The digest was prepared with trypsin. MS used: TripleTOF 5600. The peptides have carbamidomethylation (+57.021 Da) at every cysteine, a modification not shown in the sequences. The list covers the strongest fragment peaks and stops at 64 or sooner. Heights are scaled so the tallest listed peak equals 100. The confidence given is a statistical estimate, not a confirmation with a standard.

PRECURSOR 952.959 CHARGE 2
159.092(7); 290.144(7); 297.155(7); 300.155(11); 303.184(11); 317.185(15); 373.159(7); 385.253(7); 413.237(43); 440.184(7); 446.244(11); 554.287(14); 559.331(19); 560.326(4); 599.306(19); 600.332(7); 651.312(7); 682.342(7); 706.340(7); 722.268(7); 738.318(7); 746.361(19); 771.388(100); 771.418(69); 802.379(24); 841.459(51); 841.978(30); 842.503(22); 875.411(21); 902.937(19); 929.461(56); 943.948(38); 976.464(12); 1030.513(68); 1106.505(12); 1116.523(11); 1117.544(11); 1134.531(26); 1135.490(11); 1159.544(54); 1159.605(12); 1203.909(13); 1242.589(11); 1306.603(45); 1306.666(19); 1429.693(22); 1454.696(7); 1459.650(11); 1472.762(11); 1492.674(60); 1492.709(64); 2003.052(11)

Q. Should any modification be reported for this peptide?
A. Yes. Mods: oxidation on M6.

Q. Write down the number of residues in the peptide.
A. Residues: 17.

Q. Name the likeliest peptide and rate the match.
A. ADLIWM[Oxidation]ETGTPDLEAAR
Confidence: very strong, 99%

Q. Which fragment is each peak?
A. 771.388 = y7+ | 1030.513 = y10+ | 1492.674 = y13+ | 929.461 = y9+ | 1159.544 = y11+ | 1306.603 = y12+ | 413.237 = b4+ | 943.948 = p-H2O++ | 1134.531 = b10+ | 875.411 = b7+ | 559.331 = y5+ | 599.306 = b5+ | 746.361 = b6+ | 317.185 = y3+ | 976.464 = b8+ | 1106.505 = a10+ | 1242.589 = y12-CH4SO+ | 1116.523 = b10-H2O+ | 300.155 = b3+ | 446.244 = y4+ | 1117.544 = b10-H2O+ isotope | 1459.650 = b13+ | 159.092 = immonium W | 738.318 = y13-NH3++ | 560.326 = y5+ isotope